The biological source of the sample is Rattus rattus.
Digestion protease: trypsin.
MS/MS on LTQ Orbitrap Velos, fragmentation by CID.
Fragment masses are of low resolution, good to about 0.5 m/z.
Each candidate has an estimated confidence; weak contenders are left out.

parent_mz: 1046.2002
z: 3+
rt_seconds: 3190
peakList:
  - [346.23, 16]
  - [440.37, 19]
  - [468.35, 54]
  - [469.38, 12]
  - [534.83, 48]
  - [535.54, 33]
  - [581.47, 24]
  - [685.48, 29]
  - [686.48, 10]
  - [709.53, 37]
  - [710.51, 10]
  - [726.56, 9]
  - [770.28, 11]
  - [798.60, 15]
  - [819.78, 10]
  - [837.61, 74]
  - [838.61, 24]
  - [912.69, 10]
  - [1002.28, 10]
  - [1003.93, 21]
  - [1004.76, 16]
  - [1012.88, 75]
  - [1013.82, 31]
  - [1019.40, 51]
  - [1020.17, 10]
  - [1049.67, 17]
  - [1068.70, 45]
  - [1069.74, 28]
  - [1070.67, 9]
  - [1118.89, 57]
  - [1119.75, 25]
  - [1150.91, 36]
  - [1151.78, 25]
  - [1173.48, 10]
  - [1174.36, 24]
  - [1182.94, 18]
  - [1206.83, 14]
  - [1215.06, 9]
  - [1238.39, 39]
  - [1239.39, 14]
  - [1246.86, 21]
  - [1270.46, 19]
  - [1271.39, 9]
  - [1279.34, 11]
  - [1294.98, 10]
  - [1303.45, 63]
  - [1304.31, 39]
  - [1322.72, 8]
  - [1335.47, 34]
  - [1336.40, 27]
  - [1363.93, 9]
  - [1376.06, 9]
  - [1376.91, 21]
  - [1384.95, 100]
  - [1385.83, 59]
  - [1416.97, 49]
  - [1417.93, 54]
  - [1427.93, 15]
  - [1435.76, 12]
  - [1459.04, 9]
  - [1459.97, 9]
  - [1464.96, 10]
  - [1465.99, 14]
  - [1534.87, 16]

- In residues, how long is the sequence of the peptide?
  24 residues long.

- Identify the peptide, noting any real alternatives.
  [iTRAQ8plex]-YLQQPDC[Carbamidomethyl]LLVGTNM[Oxidation]DNRLPLENGR - 99%

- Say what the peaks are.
  * 346.23 = y3
* 685.48 = y6
* 798.60 = y7
* 1068.70 = y9
* 1150.91 = y20++
* 1215.06 = y21++
* 1335.47 = y23++
* 468.35 = b1
* 581.47 = b2
* 709.53 = b3
* 837.61 = b4
* 1049.67 = b6
* 1322.72 = b8
* 1435.76 = b9
* 1534.87 = b10
* 1417.93 = b9-H2O
* 440.37 = a1
* 469.38 = b1 isotope
* 686.48 = y6 isotope
* 710.51 = b3 isotope
* 838.61 = b4 isotope
* 1069.74 = y9 isotope

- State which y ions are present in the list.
  y3, y6, y7, y9, y20, y21 and y23.

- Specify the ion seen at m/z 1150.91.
  m/z: 1150.91 | Ion: y20++ | Description: the last 20 residues (PDCLLVGTNMDNRLPLENGR), charge 2+

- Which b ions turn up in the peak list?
  b1, b2, b3, b4, b6, b8, b9 and b10.

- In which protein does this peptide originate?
  Glycerol-3-phosphate phosphatase (Pgp, D3ZDK7, Rattus norvegicus), residues 187 to 210.